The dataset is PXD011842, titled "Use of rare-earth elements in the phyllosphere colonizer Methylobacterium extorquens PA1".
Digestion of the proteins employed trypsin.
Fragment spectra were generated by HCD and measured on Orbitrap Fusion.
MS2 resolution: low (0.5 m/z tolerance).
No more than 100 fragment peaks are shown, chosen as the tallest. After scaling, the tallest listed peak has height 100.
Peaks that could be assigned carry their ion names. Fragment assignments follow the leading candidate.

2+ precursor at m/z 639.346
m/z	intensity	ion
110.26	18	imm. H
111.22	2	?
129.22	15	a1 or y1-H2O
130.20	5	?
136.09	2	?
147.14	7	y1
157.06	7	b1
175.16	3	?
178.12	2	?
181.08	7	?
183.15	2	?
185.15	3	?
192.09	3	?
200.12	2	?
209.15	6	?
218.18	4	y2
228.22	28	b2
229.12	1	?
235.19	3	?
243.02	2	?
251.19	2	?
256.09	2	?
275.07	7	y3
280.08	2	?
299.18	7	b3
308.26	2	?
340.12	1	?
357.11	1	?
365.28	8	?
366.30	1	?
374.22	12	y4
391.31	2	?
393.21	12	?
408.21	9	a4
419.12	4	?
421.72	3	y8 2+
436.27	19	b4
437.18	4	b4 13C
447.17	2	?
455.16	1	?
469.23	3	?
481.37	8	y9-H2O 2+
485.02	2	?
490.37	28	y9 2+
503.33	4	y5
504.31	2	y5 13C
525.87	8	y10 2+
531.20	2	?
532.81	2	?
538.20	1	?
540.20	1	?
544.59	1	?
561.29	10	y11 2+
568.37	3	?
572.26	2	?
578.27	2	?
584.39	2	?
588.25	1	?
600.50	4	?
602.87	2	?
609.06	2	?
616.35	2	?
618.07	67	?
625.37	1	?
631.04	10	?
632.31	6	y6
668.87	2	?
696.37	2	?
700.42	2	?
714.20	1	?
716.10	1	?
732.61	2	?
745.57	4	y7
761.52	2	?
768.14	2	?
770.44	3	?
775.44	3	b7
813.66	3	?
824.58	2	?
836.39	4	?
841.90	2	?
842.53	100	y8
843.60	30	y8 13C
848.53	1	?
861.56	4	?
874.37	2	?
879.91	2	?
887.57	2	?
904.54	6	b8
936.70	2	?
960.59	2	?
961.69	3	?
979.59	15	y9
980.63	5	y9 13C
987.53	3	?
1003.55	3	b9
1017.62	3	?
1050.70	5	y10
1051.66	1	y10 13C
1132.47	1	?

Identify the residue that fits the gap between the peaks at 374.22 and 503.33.
Observed 129.11, residue mass 129.04, matched to glutamate (E).

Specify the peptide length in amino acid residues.
The peptide has 12 residues.

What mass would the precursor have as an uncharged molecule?
1276.677 Da, which is the difference m/z − 1.00728 multiplied by 2.

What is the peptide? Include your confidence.
(+43.01)-LAAHPIEEVGAK (highly likely, 85%) / anything else (less likely, 15%)